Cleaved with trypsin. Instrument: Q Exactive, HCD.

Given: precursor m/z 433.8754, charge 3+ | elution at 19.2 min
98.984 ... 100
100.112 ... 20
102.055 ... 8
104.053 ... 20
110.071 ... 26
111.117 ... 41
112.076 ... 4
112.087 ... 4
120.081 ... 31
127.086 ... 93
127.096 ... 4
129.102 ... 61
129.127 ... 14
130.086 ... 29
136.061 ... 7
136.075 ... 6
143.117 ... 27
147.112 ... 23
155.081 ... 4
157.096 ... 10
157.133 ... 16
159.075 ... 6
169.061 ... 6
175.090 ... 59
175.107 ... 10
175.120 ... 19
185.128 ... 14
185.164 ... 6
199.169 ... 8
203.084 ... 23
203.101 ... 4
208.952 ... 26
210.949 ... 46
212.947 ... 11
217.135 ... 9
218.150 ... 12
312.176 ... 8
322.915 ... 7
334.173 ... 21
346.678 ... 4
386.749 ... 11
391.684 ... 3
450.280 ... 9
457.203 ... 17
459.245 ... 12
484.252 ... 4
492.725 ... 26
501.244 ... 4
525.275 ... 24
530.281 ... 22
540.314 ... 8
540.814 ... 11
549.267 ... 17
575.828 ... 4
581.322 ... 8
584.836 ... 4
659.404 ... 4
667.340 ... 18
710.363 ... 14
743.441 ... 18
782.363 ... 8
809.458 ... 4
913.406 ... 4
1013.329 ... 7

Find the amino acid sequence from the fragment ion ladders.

Neutral mass 1298.604 Da (precursor m/z 433.8754, 3+).

y series from the C-terminal end, starting value H2O + H+ (19.018):
y1 175.120: +156.102 = R
y2 312.176: +137.056 = H
y3 459.245: +147.069 = F
y4 530.281: +71.036 = A
y5 667.340: +137.059 = H
y6 782.363: +115.023 = D
y7 913.406: +131.043 = M
Delta (MH+ - last y): 386.21 = a gap (residues unknown)

That gives [gap 386.21]MDHAFHR; these steps do not settle the rest.

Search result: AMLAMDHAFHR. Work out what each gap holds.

- AMLA: calculated 386.199, observed 386.21
Total: 1298.601 Da calculated, 1298.604 Da from the precursor.

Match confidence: 99%
Peak labels: y1+ at 175.120, y2+ at 312.176, y3+ at 459.245, y4+ at 530.281, y5+ at 667.340, y5++ at 334.173, y6+ at 782.363, y6++ at 391.684, y7+ at 913.406, y7++ at 457.203, y8++ at 492.725, y9++ at 549.267, b2+ at 203.084, a2+ at 175.090, M immonium at 104.053, H immonium at 110.071, R-NH3 immonium at 112.087, F immonium at 120.081